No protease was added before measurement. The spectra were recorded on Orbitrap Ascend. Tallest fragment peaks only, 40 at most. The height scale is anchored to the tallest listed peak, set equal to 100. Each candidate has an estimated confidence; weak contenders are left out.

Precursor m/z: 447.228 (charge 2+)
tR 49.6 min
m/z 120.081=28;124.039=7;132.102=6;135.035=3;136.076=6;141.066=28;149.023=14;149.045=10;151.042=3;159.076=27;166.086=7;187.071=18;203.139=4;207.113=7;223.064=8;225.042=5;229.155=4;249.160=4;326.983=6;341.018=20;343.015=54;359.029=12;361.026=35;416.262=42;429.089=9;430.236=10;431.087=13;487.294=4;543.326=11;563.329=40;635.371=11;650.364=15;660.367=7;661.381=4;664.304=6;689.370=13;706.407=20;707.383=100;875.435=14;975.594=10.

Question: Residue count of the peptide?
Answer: The peptide is 9 residues long.

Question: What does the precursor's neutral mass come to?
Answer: By the relation M = (m/z − 1.00728) × 2, M is 892.441 Da.

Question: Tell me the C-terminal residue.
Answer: Leucine or isoleucine, written L/I.

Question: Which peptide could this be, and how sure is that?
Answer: GEGSFGRAL
Reliability: 99%

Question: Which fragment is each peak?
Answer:
120.08  imm. F
132.10  y1
159.08  a2
187.07  b2
203.14  y2
416.26  y4
563.33  y5
650.36  y6
689.37  y7-H2O
707.38  y7

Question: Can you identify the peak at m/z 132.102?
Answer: It is y1 at m/z 132.102: the last residue (L), charge 1+.

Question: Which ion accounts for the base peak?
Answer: The identity of the m/z 707.383 peak is y7: the last 7 residues (GSFGRAL), charge 1+.

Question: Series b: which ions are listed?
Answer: b2.